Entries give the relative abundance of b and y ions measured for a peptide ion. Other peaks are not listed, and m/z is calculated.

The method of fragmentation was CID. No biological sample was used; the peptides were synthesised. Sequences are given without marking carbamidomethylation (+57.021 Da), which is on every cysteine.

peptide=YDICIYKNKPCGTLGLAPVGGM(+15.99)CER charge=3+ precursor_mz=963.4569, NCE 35
1. (279.098 10) [b2]
2. (392.182 30) [b3]
3. (461.199 100) [y8++]
4. (496.718 30) [y9++]
5. (535.752 20) [b8++]
6. (552.212 90) [b4]
7. (553.260 40) [y10++]
8. (638.313 20) [y12++]
9. (648.326 10) [b10++]
10. (665.296 70) [b5]
11. (668.249 50) [y5]
12. (688.837 10) [y13++]
13. (725.271 110) [y6]
14. (728.342 20) [b11++]
15. (756.852 10) [b12++]
16. (797.363 10) [y15++]
17. (807.376 20) [b13++]
18. (824.339 30) [y7]
19. (828.360 90) [b6]
20. (845.889 160) [y16++]
21. (863.918 90) [b14++]
22. (892.429 40) [b15++]
23. (909.937 60) [y17++]
24. (921.392 999) [y8]
25. (948.971 140) [b16++]
26. (984.490 210) [b17++]
27. (992.429 290) [y9]
28. (1031.005 90) [y19++]
29. (1033.016 40) [b18++]
30. (1070.498 50) [b8]
31. (1082.550 40) [b19++]
32. (1105.513 80) [y10]
33. (1111.061 20) [b20++]
34. (1112.537 180) [y20++]
35. (1139.572 10) [b21++]
36. (1162.534 210) [y11]
37. (1198.593 80) [b9]
38. (1213.089 10) [b22++]
39. (1249.095 50) [y22++]
40. (1275.618 40) [y12]
41. (1305.637 60) [y23++]
42. (1433.688 10) [y14]
43. (1690.771 10) [y16]

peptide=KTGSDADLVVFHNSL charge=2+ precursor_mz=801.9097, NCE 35
1. (333.177 30) [y3]
2. (470.236 310) [y4]
3. (489.230 180) [b5]
4. (522.280 10) [y9++]
5. (557.798 20) [y10++]
6. (560.267 70) [b6]
7. (567.295 20) [b11++]
8. (615.312 30) [y11++]
9. (617.304 569) [y5]
10. (635.825 350) [b12++]
11. (658.828 50) [y12++]
12. (675.294 420) [b7]
13. (687.338 70) [y13++]
14. (692.846 949) [b13++]
15. (716.373 559) [y6]
16. (736.362 999) [b14++]
17. (737.862 200) [y14++]
18. (788.378 220) [b8]
19. (815.441 120) [y7]
20. (887.447 609) [b9]
21. (928.525 350) [y8]
22. (986.515 769) [b10]
23. (1043.552 110) [y9]
24. (1114.589 230) [y10]
25. (1133.584 609) [b11]
26. (1229.616 40) [y11]
27. (1270.643 170) [b12]
28. (1316.648 20) [y12]
29. (1373.670 120) [y13]
30. (1474.717 150) [y14]

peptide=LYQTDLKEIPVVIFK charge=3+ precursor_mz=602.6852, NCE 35
1. (277.155 70) [b2]
2. (294.181 10) [y2]
3. (351.731 260) [y6++]
4. (405.213 30) [b3]
5. (407.265 20) [y3]
6. (408.273 20) [y7++]
7. (431.737 20) [b7++]
8. (496.258 70) [b8++]
9. (506.261 40) [b4]
10. (536.842 20) [y9++]
11. (552.800 180) [b9++]
12. (593.384 230) [y10++]
13. (621.288 70) [b5]
14. (650.897 40) [y11++]
15. (700.395 20) [b12++]
16. (701.421 190) [y12++]
17. (702.455 849) [y6]
18. (734.372 30) [b6]
19. (756.937 160) [b13++]
20. (765.451 999) [y13++]
21. (815.539 20) [y7]
22. (846.982 180) [y14++]
23. (862.467 10) [b7]
24. (944.582 30) [y8]
25. (991.509 180) [b8]
26. (1104.594 90) [b9]

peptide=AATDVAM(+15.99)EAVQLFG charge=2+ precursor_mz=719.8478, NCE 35
1. (223.108 148) [y2]
2. (336.192 74) [y3]
3. (458.225 148) [b5]
4. (464.250 370) [y4]
5. (529.262 111) [b6]
6. (563.319 222) [y5]
7. (634.356 185) [y6]
8. (676.297 296) [b7]
9. (763.398 74) [y7]
10. (805.340 111) [b8]
11. (876.377 185) [b9]
12. (910.434 148) [y8]
13. (975.445 703) [b10]
14. (981.471 222) [y9]
15. (1103.504 666) [b11]
16. (1195.566 74) [y11]
17. (1216.588 999) [b12]